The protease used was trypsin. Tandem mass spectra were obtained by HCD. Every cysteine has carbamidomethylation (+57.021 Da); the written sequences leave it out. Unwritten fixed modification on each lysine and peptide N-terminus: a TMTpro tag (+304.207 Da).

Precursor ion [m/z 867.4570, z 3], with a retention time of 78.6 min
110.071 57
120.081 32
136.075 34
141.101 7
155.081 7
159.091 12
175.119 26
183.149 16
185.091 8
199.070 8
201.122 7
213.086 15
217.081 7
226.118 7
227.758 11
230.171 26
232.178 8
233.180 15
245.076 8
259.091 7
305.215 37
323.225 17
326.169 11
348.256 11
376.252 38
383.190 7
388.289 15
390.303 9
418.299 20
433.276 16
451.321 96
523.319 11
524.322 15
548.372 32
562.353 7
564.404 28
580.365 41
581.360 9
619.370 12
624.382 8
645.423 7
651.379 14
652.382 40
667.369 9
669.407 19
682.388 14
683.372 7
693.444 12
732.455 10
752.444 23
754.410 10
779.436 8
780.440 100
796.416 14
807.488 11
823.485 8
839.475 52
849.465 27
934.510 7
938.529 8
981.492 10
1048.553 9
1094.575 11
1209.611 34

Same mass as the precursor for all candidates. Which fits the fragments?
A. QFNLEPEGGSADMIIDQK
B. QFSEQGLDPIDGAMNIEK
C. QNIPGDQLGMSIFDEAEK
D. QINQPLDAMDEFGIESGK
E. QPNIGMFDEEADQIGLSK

B
Matches among the b and y ions: 3 for A, 11 for B, 4 for C, 2 for D and 2 for E.

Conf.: near certain, 99%
Matched peaks: 120.081 = immonium F, 305.215 = tag ion, 326.169 = int(LDP), 383.190 = int(GLDP), 433.276 = b1, 451.321 = y1, 562.353 = y2-H2O, 580.365 = y2, 667.369 = b3, 693.444 = y3, 796.416 = b4, 807.488 = y4, 938.529 = y5, 981.492 = b6, 1094.575 = b7, 1209.611 = b8